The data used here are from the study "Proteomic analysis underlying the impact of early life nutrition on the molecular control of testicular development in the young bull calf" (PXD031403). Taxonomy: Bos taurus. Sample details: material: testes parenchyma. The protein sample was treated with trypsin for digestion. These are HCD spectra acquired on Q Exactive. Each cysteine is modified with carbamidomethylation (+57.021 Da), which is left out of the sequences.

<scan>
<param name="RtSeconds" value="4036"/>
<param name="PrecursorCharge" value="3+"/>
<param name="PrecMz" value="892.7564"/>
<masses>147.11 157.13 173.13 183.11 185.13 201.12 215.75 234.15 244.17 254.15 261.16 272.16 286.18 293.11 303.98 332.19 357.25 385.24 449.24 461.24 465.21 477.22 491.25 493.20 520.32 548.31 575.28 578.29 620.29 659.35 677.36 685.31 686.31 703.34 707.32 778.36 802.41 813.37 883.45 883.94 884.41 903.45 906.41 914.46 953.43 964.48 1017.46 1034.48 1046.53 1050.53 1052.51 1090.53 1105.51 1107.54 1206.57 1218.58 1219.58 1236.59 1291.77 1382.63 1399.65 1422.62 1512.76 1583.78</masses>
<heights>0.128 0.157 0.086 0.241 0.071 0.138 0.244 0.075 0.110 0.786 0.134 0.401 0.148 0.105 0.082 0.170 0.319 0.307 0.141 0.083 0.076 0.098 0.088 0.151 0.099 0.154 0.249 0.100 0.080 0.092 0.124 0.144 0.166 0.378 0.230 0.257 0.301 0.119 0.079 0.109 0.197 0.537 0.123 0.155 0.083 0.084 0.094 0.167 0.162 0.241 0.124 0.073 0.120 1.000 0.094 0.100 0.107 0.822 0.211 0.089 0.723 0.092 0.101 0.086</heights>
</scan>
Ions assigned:
147.11	y1
234.15	y2
491.25	y4
620.29	y5
707.32	y6
778.36	y7
906.41	y8
1034.48	y9
1105.51	y10
1206.57	y11
185.13	b2
1017.46	y9-NH3
1050.53	b10-H2O
157.13	a2
Possible sequences:
- AIPETEDLQASVSETAQQASEEQSK (confident, 99%)
Elemental formula: C109H178N30O48
Matched intensity: 15%
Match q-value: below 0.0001
Organism: Bos taurus
Observed mass: 2675.247 Da
Residues the ladder does not order: A1-I2, P3-E14, E22-Q23
Likely interfering peptide: VTALYEGFTVQNEANK (2+), giving b2 201.12, y2 261.16, b3 272.16, y3 332.19, b4 385.24, y4 461.24, b5 548.31, y5 575.28, b6 677.36, y6 703.34, y7 802.41, y8 903.45, y10 1107.54, y11 1236.59, y12 1399.65, y14 1583.78